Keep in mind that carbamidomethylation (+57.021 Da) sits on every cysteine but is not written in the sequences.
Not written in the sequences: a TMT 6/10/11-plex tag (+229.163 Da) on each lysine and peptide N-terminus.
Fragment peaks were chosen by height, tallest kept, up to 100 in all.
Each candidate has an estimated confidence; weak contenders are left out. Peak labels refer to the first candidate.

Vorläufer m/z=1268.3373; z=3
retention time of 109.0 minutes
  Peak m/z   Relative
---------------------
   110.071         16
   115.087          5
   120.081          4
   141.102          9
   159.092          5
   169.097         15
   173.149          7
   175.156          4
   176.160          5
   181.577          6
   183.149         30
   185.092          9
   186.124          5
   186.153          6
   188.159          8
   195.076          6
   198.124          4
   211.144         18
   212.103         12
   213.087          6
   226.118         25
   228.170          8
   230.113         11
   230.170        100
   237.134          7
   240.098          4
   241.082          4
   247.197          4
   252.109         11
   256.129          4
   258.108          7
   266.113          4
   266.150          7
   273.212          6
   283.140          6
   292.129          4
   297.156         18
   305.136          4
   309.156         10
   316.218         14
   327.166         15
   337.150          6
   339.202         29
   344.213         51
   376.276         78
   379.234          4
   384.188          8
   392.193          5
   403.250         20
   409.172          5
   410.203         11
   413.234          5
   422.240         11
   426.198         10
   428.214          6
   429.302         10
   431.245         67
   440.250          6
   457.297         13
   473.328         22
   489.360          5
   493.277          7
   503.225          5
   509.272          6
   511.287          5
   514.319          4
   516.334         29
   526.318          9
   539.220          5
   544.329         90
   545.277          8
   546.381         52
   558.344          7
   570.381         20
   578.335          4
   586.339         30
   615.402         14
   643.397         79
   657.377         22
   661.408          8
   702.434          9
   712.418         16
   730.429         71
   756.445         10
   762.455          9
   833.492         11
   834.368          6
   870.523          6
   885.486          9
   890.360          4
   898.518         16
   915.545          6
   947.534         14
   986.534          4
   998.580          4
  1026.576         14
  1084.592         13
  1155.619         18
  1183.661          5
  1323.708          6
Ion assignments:
110.071 H immonium
141.102 int. PA-28
169.097 int. PA
183.149 int. PL-28
185.092 int. SP
198.124 int. PQ-28
211.144 int. PL
212.103 int. QT-18
226.118 int. PQ
230.113 int. QT
230.170 tag ion
237.134 int. VH
240.098 int. QE-18
252.109 int. HN
256.129 int. SPA
258.108 int. QE
266.150 int. PAP
297.156 int. PAQ
309.156 int. PQT-18
316.218 a1
327.166 int. PQT
339.202 int. PLQ
344.213 b1
376.276 y1
379.234 int. PAPL
384.188 int. SPAQ
403.250 a2
413.234 b2-18
426.198 int. PAQE
428.214 int. PQTT
431.245 b2
440.250 int. PLQT
489.360 y2
511.287 int. PLQTA
516.334 a3
526.318 b3-18
544.329 b3
546.381 y3
615.402 a4
643.397 b4
661.408 y4
702.434 a5
712.418 b5-18
730.429 b5
762.455 y5
833.492 y6
870.523 a7
898.518 b7
947.534 y7
998.580 a8
1026.576 b8
1084.592 y8
1155.619 b9
1183.661 y9
1323.708 b11
Best hit: NSLVSPAQEPAPLQTAMEPQTTVVHNATDGIK (confidence 0.99)
Mods: only the fixed ones | Bonds covered: 18 of 31 | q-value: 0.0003 | Protein: Calcium/calmodulin-dependent protein kinase type II subunit gamma (Camk2g, Q923T9)

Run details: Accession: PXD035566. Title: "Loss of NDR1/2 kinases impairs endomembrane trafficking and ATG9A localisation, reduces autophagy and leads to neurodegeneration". The sample derives from Mus musculus. Sample details: strain: C57BL/6J background; material: hippocampus; time: postnatal day 20; extract: total proteome (phospho-enrichment flow-through), high-pH reversed-phase fraction; tmt mix: 5 control and 5 Ndr1/2 double knockout hippocampi; fraction: high-pH fraction 4. The proteins underwent trypsin digestion. Mass spectrometer: Orbitrap Eclipse. Fragmentation method: HCD.